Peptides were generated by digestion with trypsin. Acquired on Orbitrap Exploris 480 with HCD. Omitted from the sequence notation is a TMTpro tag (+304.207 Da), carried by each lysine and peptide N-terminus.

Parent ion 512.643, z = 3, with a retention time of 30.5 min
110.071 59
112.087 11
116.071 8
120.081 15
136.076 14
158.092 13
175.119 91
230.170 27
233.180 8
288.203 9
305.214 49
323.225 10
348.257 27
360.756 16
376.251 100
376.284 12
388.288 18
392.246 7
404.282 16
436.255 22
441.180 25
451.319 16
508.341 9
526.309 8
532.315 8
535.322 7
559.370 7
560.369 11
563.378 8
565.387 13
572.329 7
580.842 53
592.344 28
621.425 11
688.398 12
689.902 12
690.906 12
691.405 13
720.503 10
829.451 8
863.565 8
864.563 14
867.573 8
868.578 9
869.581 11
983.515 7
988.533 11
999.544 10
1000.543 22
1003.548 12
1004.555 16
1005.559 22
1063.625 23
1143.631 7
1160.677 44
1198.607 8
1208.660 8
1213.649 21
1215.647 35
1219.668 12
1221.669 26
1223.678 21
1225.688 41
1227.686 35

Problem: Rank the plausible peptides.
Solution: APPMDKLR [secure, 99%]

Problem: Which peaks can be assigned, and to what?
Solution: 112.087 imm(R-NH3), 158.092 y1-NH3, 175.119 y1, 288.203 y2, 305.214 whole tag, 348.257 a1, 360.756 y3++, 376.251 b1, 441.180 int PPMD, 532.315 y6++, 572.329 y7-NH3++, 580.842 y7++, 720.503 y3, 1063.625 y6, 1160.677 y7

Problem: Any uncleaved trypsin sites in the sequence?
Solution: 1 missed, following K6.